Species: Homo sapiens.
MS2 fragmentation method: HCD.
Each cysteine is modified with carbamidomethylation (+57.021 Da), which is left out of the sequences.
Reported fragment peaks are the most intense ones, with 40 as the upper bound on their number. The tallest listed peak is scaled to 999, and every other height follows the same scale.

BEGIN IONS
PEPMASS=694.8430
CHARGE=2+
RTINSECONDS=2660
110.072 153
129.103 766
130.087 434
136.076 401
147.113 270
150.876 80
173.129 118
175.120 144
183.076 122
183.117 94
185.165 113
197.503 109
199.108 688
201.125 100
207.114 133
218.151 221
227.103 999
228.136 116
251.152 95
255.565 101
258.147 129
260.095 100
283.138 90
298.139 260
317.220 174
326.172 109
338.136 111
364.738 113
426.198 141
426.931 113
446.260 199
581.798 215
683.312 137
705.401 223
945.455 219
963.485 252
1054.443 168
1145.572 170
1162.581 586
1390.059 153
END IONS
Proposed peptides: {"PEAQEEMKEVAK": "99%"}
Molecular formula: C58H97N15O22S
Calculated mass: 1387.6653 Da
From protein: Bifunctional glutamate/proline--tRNA ligase (EPRS1, P07814)
Precursor neutral mass: 1387.671 Da
Residues the ladder does not order: P1-E2, M7-K8
Peak identities: [(147.113, "y1"), (218.151, "y2"), (317.220, "y3"), (446.260, "y4"), (705.401, "y6"), (963.485, "y8"), (1162.581, "y10"), (581.798, "y10++"), (227.103, "b2"), (298.139, "b3"), (426.198, "b4"), (129.103, "y1-H2O"), (130.087, "y1-NH3"), (201.125, "y2-NH3"), (1145.572, "y10-NH3"), (1054.443, "b9-H2O"), (199.108, "a2"), (258.147, "int. KE")]